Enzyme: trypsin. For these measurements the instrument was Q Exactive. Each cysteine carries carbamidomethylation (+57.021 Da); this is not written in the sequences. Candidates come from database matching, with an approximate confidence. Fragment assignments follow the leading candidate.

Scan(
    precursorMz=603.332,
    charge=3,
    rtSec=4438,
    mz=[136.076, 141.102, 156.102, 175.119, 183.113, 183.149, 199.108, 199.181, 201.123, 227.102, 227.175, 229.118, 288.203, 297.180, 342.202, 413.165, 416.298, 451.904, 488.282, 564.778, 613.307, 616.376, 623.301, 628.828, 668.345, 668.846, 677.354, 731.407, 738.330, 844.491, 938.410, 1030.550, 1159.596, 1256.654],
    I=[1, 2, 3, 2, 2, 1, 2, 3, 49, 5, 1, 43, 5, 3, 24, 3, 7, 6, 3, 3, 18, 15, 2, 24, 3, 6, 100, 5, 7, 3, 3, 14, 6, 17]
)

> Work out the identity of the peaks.
416.298 -> y3 +LRK | 616.376 -> y5 +AE | 731.407 -> y6 +D | 844.491 -> y7 +L | 1030.550 -> y9 +GE | 1159.596 -> y10 +E | 1256.654 -> y11 +P | 628.828 -> y11^2+ | 677.354 -> y12^2+ +P | 229.118 -> b2 +DI | 342.202 -> b3 +L | 668.345 -> y12-H2O^2+ | 668.846 -> y12-NH3^2+ | 201.123 -> a2 | 199.108 -> int PE-CO | 199.181 -> int IL-CO | 227.102 -> int PE | 227.175 -> int IL | 413.165 -> int PEGE | 623.301 -> int PPEGEL

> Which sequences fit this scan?
DILIPPEGELDAELRK (0.99)

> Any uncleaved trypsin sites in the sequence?
The sequence shows 1: after R15.

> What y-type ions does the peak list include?
y3, y5, y6, y7, y9, y10, y11 and y12.